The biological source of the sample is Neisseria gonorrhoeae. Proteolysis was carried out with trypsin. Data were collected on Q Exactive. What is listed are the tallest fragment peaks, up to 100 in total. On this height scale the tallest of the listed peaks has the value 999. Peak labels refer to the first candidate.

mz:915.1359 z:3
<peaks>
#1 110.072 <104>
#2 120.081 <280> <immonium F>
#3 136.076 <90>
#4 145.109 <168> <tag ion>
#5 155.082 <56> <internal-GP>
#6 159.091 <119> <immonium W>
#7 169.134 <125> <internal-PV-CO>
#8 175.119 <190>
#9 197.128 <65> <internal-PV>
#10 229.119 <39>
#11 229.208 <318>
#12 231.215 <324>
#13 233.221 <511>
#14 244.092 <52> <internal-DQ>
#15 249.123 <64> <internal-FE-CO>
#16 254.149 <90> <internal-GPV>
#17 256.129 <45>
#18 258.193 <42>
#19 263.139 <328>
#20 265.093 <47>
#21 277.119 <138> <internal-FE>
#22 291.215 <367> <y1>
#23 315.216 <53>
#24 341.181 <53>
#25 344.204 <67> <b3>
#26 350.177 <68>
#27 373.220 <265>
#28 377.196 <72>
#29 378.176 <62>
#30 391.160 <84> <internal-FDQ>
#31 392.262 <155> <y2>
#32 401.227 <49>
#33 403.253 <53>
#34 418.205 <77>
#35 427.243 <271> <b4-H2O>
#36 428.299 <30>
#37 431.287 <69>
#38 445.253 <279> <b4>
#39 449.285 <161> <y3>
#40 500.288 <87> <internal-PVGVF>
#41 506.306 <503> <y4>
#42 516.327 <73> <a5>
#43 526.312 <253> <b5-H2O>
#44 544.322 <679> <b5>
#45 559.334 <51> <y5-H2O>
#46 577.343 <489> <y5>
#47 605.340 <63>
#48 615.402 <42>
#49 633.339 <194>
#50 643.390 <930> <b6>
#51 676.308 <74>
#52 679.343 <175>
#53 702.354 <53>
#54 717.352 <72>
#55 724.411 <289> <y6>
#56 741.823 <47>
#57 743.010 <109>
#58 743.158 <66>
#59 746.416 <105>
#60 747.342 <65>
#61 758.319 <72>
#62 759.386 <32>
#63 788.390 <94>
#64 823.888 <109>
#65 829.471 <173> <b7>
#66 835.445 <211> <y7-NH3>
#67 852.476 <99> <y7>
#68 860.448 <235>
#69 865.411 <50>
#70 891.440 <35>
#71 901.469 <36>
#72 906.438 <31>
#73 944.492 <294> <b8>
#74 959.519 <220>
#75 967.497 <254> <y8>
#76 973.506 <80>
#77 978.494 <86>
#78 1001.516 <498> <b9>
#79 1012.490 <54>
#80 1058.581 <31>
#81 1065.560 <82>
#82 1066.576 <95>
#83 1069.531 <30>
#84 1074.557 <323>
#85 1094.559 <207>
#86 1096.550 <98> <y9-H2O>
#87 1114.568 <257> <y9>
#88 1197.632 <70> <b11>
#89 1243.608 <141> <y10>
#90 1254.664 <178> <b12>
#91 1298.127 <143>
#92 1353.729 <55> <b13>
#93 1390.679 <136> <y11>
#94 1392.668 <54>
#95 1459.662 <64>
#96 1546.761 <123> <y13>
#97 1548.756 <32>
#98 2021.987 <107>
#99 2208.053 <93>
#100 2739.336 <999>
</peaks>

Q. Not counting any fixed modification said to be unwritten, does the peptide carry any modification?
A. Yes. The peptide carries the following: an iTRAQ 4-plex tag on the N-terminus, deamidation on N8 and an iTRAQ 4-plex tag on K24.

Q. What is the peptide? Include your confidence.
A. (itraq4)-AAGTVVWN(deam)GPVGVFEFDQFAGGTK(itraq4)
Posterior probability: 0.99

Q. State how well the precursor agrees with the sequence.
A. Expected m/z 915.1372; deviation -1.4 ppm.

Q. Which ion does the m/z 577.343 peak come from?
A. m/z: 577.343 | Ion: y5 | Description: the last 5 residues (AGGTK), charge 1+

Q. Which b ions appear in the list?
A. b3, b4, b5, b6, b7, b8, b9, b11, b12 and b13.

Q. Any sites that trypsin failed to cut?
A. Zero.